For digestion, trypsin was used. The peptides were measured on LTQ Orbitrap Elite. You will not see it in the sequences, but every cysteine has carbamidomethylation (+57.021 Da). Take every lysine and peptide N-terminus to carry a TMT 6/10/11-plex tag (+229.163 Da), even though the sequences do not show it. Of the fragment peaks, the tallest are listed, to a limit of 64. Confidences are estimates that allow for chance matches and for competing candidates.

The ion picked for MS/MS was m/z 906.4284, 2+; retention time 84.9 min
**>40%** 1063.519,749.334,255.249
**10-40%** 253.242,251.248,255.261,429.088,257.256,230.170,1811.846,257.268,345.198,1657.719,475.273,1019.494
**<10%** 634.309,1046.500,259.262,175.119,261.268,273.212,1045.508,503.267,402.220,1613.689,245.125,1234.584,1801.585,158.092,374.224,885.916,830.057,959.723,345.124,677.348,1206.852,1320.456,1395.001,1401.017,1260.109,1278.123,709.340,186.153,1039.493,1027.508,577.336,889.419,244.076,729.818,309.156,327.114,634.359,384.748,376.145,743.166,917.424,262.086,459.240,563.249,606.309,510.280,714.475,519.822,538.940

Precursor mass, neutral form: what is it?
Taking the proton mass 1.00728 off the m/z and then multiplying by 2 gives 1810.842 Da.

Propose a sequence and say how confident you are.
DGTMDPAGTCTTLSR (very strong, 99%)

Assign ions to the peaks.
158.09 y1-NH3; 175.12 y1; 230.17 tag ion; 245.13 y2-NH3; 345.20 b1; 374.22 a2; 402.22 b2; 475.27 a3; 503.27 b3; 577.34 y5; 606.31 a4; 634.31 b4; 749.33 b5; 917.42 b7; 1045.51 y10-H2O; 1046.50 y10-NH3; 1063.52 y10; 1811.85 prec

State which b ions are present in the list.
b1, b2, b3, b4, b5 and b7.